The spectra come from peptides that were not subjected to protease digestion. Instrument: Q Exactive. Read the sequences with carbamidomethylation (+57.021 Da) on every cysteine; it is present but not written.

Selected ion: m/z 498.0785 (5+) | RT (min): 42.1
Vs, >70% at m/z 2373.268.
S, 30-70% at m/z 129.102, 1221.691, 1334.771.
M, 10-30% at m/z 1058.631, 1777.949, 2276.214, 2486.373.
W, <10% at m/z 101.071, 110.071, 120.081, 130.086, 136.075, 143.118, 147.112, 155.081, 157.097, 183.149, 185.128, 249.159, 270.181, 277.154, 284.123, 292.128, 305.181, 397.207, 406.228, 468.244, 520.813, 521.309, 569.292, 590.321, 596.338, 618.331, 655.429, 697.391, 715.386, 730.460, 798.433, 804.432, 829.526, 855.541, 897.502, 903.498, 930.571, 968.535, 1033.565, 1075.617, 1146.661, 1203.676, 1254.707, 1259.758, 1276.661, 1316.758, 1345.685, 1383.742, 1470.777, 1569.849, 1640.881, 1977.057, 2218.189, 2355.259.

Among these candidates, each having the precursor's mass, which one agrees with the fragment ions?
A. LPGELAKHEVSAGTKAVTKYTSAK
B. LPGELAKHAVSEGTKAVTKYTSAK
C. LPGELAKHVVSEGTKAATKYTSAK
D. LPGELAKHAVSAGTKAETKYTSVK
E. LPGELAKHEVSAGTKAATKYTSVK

The answer is LPGELAKHAVSEGTKAVTKYTSAK, option B. The b and y ion matches total 15 for A, 18 for B, 12 for C, 11 for D and 11 for E.

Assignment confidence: firm, 99%
Peaks accounted for: 110.07 = imm H; 129.10 = y1-H2O; 130.09 = y1-NH3; 136.08 = imm Y; 147.11 = y1; 155.08 = internal PG; 183.15 = a2; 185.13 = internal LA; 284.12 = internal PGE; 305.18 = y3; 397.21 = b4; 406.23 = y4; 468.24 = internal PGELA; 569.29 = y5; 596.34 = internal PGELAK; 697.39 = y6; 798.43 = y7; 897.50 = y8; 968.54 = y9; 1254.71 = y12; 1383.74 = y13; 1470.78 = y14; 1569.85 = y15; 1640.88 = y16; 1777.95 = y17; 1977.06 = y19; 2276.21 = y22; 2355.26 = y23-H2O; 2373.27 = y23
Further peaks fit a co-eluting peptide: GVLYQTVSRKVALG [z=3] - 157.10 = b2; 270.18 = b3; 730.46 = y7; 829.53 = y8; 930.57 = y9; 1058.63 = y10; 1221.69 = y11; 1334.77 = y12